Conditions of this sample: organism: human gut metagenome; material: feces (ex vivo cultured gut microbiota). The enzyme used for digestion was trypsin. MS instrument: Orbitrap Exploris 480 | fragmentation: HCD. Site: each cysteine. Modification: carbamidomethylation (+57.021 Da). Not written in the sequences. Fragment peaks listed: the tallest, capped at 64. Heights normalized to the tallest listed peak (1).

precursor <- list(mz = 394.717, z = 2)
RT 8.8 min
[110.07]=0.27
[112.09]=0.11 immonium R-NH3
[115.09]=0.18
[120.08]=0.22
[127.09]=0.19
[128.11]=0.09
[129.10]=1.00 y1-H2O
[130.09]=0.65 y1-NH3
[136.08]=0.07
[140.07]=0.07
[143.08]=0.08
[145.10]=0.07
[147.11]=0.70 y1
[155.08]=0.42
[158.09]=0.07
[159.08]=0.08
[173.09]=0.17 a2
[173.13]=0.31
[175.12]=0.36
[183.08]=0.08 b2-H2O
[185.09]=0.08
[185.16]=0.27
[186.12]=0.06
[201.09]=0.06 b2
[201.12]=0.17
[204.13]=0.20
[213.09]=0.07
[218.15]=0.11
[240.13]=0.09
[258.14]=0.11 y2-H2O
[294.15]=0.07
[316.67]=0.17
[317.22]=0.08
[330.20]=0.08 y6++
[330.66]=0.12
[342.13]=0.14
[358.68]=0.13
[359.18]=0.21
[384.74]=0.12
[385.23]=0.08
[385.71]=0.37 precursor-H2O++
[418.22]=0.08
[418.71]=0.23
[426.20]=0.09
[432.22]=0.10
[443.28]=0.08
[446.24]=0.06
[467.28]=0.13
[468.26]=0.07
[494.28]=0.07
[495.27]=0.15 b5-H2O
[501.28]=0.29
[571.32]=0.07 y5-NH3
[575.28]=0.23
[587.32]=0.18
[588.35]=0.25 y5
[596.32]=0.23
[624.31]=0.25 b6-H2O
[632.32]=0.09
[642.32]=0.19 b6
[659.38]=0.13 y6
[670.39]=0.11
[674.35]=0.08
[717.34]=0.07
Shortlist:
1. EAGRVEK: 80%